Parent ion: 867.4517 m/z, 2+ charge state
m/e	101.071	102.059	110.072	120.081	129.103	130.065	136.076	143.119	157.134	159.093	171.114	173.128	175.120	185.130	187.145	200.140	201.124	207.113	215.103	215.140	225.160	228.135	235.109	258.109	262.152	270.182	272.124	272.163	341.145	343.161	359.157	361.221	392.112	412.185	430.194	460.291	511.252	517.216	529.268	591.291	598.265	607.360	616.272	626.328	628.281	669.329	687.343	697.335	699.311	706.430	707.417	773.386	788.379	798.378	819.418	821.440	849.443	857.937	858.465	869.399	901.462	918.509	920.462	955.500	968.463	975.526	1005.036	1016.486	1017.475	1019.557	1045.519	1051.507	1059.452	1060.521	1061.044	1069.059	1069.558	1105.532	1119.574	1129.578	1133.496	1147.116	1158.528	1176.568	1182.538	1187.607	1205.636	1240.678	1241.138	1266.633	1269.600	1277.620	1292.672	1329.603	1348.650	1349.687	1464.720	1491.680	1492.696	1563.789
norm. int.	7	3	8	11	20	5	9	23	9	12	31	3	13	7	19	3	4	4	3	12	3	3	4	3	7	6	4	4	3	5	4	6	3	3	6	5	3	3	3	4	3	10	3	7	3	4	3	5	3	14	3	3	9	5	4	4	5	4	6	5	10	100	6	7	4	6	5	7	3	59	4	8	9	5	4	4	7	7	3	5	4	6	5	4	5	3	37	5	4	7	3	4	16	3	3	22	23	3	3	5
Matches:
- AVVDGSWTPDVFVVSR | 99%
Modified residues: none | Calculated monoisotopic mass: 1732.8784 Da | Explained intensity: 52% | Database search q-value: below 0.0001 | Protein: Phosphoenolpyruvate synthase (DVU_3214, Q726D9) | Protein positions: 341-356 | Protein's organism: Nitratidesulfovibrio vulgaris | Precursor neutral mass: 1732.889 Da
Peak annotations: 175.120 is y1 | 262.152 is y2 | 361.221 is y3 | 460.291 is y4 | 607.360 is y5 | 706.430 is y6 | 918.509 is y8 | 1019.557 is y9 | 1205.636 is y10 | 1292.672 is y11 | 1349.687 is y12 | 1464.720 is y13 | 1563.789 is y14 | 171.114 is b2 | 270.182 is b3 | 529.268 is b6 | 773.386 is y14-H2O²⁺ | 511.252 is b6-H2O | 697.335 is b7-H2O | 798.378 is b8-H2O | 143.119 is a2 | 215.103 is internal VD | 272.124 is internal VDG | 359.157 is internal VDGS | 120.081 is immonium F | 159.093 is immonium W

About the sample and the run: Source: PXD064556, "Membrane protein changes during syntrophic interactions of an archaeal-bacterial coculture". The study's record names Nitratidesulfovibrio vulgaris str. Hildenborough and Methanococcus maripaludis S2. Conditions of this sample: material: whole cells; medium: CCMA medium, anaerobic, 37 °C; time: stationary phase. Proteins were cut into peptides with trypsin. Mass spectrometer Orbitrap Exploris 480, fragmentation HCD.